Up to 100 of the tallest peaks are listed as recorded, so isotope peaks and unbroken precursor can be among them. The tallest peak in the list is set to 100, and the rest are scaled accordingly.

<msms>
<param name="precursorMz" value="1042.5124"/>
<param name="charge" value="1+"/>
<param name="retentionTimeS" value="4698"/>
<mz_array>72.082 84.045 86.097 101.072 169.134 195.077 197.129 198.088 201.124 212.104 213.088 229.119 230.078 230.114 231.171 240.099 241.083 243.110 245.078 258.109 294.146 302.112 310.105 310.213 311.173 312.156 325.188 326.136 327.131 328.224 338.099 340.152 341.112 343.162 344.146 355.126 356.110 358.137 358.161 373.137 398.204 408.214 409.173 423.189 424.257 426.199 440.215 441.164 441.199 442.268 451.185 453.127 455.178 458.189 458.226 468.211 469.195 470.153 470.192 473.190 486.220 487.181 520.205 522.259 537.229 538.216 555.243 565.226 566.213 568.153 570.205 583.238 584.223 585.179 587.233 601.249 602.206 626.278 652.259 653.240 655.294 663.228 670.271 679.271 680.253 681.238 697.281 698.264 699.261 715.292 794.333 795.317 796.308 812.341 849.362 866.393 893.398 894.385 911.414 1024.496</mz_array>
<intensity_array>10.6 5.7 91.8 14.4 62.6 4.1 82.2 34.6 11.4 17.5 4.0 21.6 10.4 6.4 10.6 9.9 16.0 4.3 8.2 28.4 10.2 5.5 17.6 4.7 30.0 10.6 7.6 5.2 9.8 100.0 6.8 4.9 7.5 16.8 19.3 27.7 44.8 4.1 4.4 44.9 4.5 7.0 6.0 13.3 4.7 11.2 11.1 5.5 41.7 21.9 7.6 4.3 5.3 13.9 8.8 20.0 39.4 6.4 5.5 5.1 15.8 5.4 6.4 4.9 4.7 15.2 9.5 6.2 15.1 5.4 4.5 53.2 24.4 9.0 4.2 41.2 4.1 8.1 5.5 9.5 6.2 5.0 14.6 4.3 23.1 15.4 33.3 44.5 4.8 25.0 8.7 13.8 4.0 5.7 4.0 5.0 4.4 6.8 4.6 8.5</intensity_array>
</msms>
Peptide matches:
1) QEDLDNPVL | 99%
Molecular formula: C44H71N11O18 | Precursor mass error: +7.0 ppm | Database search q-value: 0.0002 | Protein match: Ankyrin repeat and KH domain-containing protein 1 (ANKHD1, Q8IWZ3) | Location: 110-118 | Taxon: Homo sapiens
Fragment ions:
328.224	y3
86.097	Imm-L/I
197.129	int PV
169.134	int PV-CO
583.238	b5-H2O
373.137	b3
698.264	b6-NH3
601.249	b5
469.195	b4-NH3
697.281	b6-H2O
311.173	int NPV
258.109	b2
715.292	b6
584.223	b5-NH3
442.268	y4
229.119	int DL
468.211	b4-H2O
344.146	int DLD
212.104	int NP
343.162	int LDN
486.220	b4
101.072	a1
458.189	int DLDN
795.317	b7-NH3
201.124	int DL-CO
426.199	int DNPV
440.215	int LDNP
231.171	y2
72.082	Imm-V
230.078	int DN
327.131	int DNP
458.226	a4
794.333	b7-H2O
1024.496	precursor-H2O
245.078	int ED
894.385	b8-NH3
230.114	a2
812.341	b7
84.045	Imm-E-H2O
473.190	int EDLD
340.152	int EDL-H2O
699.261	b6-NH3 iso1
310.213	y3-H2O
424.257	y4-H2O
911.414	b8
358.161	int EDL
893.398	b8-H2O

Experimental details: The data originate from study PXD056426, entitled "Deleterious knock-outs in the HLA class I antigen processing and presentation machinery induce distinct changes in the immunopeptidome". The origin of the sample is Homo sapiens. Protease: none. The spectra come from Q Exactive HF, and fragmentation was by HCD.